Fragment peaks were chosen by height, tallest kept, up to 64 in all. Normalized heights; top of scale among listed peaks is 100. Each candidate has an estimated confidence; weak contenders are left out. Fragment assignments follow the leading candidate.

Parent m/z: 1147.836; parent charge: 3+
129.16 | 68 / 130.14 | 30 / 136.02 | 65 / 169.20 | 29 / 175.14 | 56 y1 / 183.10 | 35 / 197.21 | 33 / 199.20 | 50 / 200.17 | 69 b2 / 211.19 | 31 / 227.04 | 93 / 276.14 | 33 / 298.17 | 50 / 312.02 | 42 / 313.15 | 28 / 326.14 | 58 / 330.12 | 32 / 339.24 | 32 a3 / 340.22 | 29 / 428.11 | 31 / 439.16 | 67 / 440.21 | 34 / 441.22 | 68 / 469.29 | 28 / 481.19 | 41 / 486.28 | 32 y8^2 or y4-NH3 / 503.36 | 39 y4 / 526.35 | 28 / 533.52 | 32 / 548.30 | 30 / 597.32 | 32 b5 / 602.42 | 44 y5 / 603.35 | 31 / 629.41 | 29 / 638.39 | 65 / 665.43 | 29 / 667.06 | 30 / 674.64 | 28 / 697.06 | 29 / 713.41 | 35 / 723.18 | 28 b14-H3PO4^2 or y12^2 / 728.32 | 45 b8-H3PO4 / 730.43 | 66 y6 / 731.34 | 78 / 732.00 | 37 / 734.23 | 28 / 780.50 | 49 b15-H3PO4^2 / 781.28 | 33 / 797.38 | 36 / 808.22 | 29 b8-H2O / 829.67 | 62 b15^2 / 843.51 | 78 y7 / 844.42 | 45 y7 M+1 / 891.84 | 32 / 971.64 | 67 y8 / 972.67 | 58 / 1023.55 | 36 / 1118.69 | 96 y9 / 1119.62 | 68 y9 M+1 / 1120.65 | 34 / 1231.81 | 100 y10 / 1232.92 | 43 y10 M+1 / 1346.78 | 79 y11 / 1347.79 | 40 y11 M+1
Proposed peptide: KAS(ph)DDGGDS(ph)PEHDADIPEVDLFQLQVNTLR, near certain, 99%
Formula: C139H219N39O59P2; Theoretical neutral mass: 3440.4811 Da; Share of listed intensity explained: 41%; Bond coverage: 12 of 29; Protein: Histone deacetylase complex subunit SAP30L (Sap30l, Q5SQF8); Residues: 90-119; Measured neutral mass: 3440.486 Da; Stretches of unproven order: K1-A2, S3-D5, G6-D15, I16-V19, N27-L29

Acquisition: The sample was prepared from Mus musculus. MS used: Orbitrap Fusion Lumos. Expect fragment mass errors of up to 0.5 m/z.